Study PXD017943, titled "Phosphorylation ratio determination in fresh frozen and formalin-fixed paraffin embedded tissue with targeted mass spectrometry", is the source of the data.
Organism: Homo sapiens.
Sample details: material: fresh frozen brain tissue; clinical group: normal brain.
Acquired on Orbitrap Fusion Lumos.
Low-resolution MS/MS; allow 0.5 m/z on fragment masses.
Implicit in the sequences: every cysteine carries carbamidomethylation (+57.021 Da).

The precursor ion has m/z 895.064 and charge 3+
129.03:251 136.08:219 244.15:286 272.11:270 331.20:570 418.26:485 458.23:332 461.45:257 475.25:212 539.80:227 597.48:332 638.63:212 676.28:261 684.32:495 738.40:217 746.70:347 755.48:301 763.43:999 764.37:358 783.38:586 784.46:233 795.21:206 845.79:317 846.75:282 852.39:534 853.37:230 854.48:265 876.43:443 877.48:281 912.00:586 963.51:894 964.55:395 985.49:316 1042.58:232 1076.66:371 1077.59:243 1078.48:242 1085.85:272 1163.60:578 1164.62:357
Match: DRWPEVS[Phospho]PEDTQSLSLSEESPSK (almost certain, 98%)
Molecular formula: C110H172N29O47P
Explained intensity: 77%
Backbone bonds with an ion: 12 of 22
Source protein: Microtubule-associated protein 1A (MAP1A, P78559)
Location: 1184-1206
Precursor neutral mass: 2682.170 Da
Order taken from the database: D1-R2, P4-E5, S7-Q12, P21-K23
Fragment matches: y3 = 331.20, y4 = 418.26, y6 = 676.28, y7 = 763.43, y8 = 876.43, y9 = 963.51, y10 = 1076.66, y11 = 1163.60, b2 = 272.11, b3 = 458.23, b5 = 684.32, b6 = 783.38, y1-H2O = 129.03, b7-H3PO4 = 852.39, b8-H3PO4++ = 475.25, b9-H3PO4++ = 539.80, b10-H3PO4++ = 597.48, b13-H3PO4++ = 755.48, b16-H3PO4++ = 912.00, a2 = 244.15, y7 13C = 764.37, b6 13C = 784.46, b7-H3PO4 13C = 853.37, y8 13C = 877.48, y9 13C = 964.55, y10 13C = 1077.59, y11 13C = 1164.62